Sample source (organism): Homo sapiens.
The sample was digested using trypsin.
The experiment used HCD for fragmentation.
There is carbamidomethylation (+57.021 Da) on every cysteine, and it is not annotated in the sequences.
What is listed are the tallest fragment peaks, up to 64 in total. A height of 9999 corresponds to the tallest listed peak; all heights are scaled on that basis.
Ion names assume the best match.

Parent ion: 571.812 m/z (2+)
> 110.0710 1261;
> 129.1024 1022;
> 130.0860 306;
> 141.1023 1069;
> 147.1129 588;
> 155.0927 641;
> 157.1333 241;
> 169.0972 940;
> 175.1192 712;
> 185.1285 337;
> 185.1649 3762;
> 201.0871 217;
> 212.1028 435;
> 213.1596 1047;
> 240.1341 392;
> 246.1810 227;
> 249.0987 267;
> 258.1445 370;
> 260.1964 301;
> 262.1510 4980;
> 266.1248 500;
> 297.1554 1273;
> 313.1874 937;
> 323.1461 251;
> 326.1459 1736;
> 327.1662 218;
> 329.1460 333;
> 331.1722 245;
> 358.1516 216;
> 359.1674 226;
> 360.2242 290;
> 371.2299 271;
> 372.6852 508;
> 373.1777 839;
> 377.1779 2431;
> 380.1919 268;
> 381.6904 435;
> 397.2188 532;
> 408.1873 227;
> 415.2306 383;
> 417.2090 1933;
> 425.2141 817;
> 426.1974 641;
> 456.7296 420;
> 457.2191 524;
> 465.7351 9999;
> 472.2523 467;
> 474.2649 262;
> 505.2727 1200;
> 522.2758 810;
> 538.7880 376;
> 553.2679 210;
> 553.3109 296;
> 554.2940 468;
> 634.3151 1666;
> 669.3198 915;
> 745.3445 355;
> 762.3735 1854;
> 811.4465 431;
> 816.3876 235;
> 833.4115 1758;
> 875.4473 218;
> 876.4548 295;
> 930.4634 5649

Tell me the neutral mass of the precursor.
Applying (m/z − 1.00728) × 2 yields 1141.609 Da.

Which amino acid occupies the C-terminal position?
Arginine [R].

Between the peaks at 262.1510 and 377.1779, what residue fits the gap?
With a residue mass of 115.0269, asparagine (N) with deamidation matches the gap of 115.0269.

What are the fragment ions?
  175.1192 y1 +R
  262.1510 y2 +S
  377.1779 y3 +N[Deamidated]
  505.2727 y4 +K
  634.3151 y5 +E
  762.3735 y6 +Q
  381.6904 y6 2+
  833.4115 y7 +A
  417.2090 y7 2+
  930.4634 y8 +P
  465.7351 y8 2+
  522.2758 y9 2+ +L
  213.1596 b2 +VL
  359.1674 y3-H2O
  745.3445 y6-NH3
  372.6852 y6-H2O 2+
  373.1777 y6-NH3 2+
  816.3876 y7-NH3
  456.7296 y8-H2O 2+
  457.2191 y8-NH3 2+
  185.1649 a2
  141.1023 internal PA-CO
  169.0972 internal PA
  240.1341 internal EK-H2O
  258.1445 internal EK
  297.1554 internal PAQ
  329.1460 internal AQE
  426.1974 internal PAQE
  554.2940 internal PAQEK
  669.3198 internal PAQEKN[Deamidated]

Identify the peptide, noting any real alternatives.
1. VLPAQEKN[Deamidated]SR: near certain

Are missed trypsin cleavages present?
Missed cleavages: 1; C-terminal to K7.

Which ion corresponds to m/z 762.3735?
m/z 762.3735 is y6: the last 6 residues (QEKNSR), charge 1+.

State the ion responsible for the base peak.
The ion at m/z 465.7351 is y8 2+, corresponding to the last 8 residues (PAQEKNSR), charge 2+.